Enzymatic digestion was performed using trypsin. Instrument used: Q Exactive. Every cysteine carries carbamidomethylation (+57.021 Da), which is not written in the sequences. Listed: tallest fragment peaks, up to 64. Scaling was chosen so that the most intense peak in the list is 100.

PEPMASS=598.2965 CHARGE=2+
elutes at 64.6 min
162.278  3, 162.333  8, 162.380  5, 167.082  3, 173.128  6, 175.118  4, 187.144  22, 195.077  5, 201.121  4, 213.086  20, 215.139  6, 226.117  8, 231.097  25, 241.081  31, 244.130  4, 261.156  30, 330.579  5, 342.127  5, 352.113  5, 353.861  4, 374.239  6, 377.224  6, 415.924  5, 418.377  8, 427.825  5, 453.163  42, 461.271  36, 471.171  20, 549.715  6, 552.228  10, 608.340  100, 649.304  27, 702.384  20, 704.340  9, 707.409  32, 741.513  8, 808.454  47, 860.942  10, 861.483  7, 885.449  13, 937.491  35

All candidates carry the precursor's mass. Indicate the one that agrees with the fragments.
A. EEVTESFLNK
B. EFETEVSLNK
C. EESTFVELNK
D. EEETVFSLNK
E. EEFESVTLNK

It's D: EEETVFSLNK. A count of matched b and y ions gives 4 for A, 3 for B, 3 for C, 7 for D and 3 for E.

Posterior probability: 99%
Interpreted peaks: 608.340 is y_5, 808.454 is y_7, 461.271 is y_4, 937.491 is y_8, 707.409 is y_6, 241.081 is b_2-H2O, 261.156 is y_2, 231.097 is a_2, 471.171 is b_4-H2O, 173.128 is internal TV-CO, 374.239 is y_3, 244.130 is y_2-NH3, 201.121 is internal TV